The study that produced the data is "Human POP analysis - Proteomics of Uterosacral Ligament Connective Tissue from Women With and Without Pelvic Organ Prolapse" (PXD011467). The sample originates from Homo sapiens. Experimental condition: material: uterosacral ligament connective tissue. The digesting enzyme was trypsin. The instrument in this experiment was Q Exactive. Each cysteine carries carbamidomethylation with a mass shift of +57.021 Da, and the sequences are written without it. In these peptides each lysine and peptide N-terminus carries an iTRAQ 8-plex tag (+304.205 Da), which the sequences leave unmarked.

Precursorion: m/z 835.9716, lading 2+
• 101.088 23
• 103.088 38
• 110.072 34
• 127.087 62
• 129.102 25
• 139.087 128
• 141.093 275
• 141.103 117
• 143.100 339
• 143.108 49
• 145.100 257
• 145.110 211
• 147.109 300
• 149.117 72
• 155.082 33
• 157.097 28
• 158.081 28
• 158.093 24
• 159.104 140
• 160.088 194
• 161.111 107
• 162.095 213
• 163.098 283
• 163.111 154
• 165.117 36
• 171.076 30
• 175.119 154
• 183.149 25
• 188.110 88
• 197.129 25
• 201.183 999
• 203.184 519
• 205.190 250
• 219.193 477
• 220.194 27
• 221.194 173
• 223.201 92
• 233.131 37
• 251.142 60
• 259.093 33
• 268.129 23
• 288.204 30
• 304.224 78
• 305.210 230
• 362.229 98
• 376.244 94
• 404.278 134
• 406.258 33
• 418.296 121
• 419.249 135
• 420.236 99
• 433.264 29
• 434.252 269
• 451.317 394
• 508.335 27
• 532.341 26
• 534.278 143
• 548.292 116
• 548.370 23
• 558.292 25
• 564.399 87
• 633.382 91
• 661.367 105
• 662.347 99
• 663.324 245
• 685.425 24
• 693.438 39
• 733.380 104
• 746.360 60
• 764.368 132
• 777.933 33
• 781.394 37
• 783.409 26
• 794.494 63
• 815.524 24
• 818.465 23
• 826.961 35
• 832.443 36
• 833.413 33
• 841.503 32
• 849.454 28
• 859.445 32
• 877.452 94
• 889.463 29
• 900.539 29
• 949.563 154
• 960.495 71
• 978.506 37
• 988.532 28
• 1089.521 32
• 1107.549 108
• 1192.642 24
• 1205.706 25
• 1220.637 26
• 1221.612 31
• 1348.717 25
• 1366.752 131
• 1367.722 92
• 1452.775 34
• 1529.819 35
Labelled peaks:
451.317,y1 +K
564.399,y2 +I
693.438,y3 +E
794.494,y4 +T
434.252,b1 +E
548.292,b2 +N
663.324,b3 +D
764.368,b4 +T
877.452,b5 +L
978.506,b6 +T
1107.549,b7 +E
1220.637,b8 +I
746.360,b4-H2O
859.445,b5-H2O
960.495,b6-H2O
1089.521,b7-H2O
406.258,a1
849.454,a5
826.961,precursor-H2O++
305.210,intact tag
Best candidate: ENDTLTEIK, confident, 99%
Error: -3.7 ppm; Intensity explained: 20%; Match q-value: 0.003; Protein match: Tropomodulin-2 (TMOD2, Q9NZR1); Location: 280-288; Protein's organism: Homo sapiens